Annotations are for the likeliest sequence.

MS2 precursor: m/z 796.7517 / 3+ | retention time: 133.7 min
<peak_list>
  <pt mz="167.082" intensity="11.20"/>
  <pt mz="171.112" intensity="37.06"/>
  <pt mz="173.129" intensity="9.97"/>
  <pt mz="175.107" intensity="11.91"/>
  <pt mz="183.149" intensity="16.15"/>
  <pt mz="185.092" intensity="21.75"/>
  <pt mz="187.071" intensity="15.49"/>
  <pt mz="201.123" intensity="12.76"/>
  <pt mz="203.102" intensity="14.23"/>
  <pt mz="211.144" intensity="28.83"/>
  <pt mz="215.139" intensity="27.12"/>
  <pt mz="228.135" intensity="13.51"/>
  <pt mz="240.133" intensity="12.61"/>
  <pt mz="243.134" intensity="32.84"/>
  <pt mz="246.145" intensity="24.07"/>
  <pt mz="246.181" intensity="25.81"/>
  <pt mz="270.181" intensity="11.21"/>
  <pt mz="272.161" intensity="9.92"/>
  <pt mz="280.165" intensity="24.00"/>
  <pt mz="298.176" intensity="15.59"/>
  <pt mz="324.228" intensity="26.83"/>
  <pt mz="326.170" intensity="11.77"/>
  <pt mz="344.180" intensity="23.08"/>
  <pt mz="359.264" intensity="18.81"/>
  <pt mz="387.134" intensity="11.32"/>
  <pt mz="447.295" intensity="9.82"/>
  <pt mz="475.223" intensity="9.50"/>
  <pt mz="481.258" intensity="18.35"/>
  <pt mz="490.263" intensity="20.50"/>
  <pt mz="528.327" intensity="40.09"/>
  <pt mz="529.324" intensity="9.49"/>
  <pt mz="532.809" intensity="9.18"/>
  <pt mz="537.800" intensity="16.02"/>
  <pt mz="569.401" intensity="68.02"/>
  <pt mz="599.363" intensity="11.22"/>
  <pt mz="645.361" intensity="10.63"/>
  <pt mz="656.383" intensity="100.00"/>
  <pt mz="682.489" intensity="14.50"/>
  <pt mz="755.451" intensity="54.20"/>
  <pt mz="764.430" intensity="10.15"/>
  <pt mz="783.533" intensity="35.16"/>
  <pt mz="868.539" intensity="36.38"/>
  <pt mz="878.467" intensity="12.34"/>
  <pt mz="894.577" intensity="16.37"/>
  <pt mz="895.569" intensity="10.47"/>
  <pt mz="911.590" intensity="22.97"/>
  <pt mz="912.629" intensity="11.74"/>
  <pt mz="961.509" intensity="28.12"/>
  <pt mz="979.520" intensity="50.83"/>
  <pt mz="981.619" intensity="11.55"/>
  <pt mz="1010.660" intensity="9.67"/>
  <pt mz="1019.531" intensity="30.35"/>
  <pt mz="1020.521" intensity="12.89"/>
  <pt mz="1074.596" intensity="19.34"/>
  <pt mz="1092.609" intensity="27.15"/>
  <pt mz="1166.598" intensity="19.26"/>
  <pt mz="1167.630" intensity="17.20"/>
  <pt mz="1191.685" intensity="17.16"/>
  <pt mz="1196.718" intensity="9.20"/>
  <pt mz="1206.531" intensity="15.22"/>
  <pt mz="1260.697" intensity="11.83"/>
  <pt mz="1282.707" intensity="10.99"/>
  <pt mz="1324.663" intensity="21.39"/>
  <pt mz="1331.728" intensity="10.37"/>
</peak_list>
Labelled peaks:
246.181	y2 +VK
359.264	y3 +I
569.401	y5 +PL
682.489	y6 +L
783.533	y7 +T
911.590	y8 +Q
1010.660	y9 +V
1196.718	y11 +GE
243.134	b2 +LE
344.180	b3 +T
475.223	b4 +M
447.295	y8-H2O++
326.170	b3-H2O
215.139	a2
324.228	internal LPL
Interpretation: LETMLEQM(+15.99)AEGEVQTLPLIVK
ID confidence: 95%
Mods: oxidation on M8
Molecular formula: C104H178N24O35S2
Precursor error: +0.2 ppm
Intensity explained: 26%
Backbone bonds with an ion: 11 of 20
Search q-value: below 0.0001
Stretches of unproven order: L1-E2, L5-E10, G11-E12, P17-L18, V20-K21

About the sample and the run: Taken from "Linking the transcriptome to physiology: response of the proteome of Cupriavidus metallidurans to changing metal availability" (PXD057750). The specimen is from Cupriavidus metallidurans CH34. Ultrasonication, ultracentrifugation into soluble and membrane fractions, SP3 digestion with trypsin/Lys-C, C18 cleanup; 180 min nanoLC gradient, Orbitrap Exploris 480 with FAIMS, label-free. Proteolysis was carried out with trypsin. The measurements used Orbitrap Exploris 480 as the mass spectrometer and HCD for fragmentation.